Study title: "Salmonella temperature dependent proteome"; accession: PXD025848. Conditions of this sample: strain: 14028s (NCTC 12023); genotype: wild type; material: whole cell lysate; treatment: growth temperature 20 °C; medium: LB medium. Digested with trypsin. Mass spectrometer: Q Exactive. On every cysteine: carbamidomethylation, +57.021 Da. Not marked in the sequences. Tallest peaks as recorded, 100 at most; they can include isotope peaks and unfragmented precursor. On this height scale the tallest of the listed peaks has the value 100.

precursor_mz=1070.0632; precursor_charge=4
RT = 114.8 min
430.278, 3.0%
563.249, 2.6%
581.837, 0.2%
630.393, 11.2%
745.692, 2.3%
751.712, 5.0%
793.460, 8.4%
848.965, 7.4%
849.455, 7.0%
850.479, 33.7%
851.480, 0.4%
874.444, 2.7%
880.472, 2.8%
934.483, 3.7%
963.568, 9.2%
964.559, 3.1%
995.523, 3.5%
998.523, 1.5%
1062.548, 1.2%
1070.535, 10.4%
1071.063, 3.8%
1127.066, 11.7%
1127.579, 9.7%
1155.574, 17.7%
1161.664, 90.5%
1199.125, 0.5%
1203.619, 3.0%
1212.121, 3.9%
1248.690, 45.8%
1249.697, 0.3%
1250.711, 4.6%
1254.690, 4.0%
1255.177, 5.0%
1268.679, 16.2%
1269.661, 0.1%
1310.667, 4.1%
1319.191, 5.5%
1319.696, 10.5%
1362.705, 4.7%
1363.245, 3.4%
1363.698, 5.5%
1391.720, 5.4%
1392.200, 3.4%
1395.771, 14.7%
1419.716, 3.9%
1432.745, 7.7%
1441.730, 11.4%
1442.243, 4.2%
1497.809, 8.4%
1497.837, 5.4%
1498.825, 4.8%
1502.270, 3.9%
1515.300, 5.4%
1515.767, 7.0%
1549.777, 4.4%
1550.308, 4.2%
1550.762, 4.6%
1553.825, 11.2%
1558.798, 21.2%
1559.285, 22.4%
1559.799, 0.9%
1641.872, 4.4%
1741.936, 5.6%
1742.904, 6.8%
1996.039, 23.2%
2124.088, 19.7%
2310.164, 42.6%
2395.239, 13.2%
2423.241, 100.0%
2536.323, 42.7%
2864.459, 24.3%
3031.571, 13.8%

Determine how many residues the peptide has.
Length: 40 residues.

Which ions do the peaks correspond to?
mz,ion
430.278,y4
630.393,y6 +SI
793.460,y7 +Y
850.479,y8 +G
963.568,y9 +L
1161.664,y11 +PT
1248.690,y12 +S
1395.771,y13 +F
1553.825,y15 +GT
1741.936,y17 +TS
1203.619,y34^3
1497.809,b13
848.965,b15^2 +AQ
934.483,b17^2 +GN
1996.039,b18 +Q
998.523,b18^2
2124.088,b19 +Q
1062.548,b19^2
1127.066,b20^2 +E
751.712,b20^3
2310.164,b21 +G
1155.574,b21^2
2423.241,b22 +I
1212.121,b22^2
2536.323,b23 +I
1268.679,b23^2
1319.191,b24^2 +T
1362.705,b25^2 +S
1441.730,b27^2 +GT
1515.300,b28^2 +F
1558.798,b29^2 +S
1742.904,b33^2
1310.667,b24-NH3^2
2864.459,b27-H2O
1432.745,b27-H2O^2
1549.777,b29-H2O^2
1550.308,b29-NH3^2
2395.239,a22
851.480,y8 M+1
1249.697,y12 M+1
1319.696,b24^2 M+1
1442.243,b27^2 M+1
1498.825,b13 M+1

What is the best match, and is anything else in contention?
{"GVLRNELPVRFTDAQGNQQEGIITSGTFSPTLGYSIALAR": 0.99}

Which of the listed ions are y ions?
y4, y6, y7, y8, y9, y11, y12, y13, y15, y17 and y34.

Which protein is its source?
Aminomethyltransferase (gcvT, P64222, Salmonella typhimurium), residues 290 to 329; number of other genes with the same peptide: 1.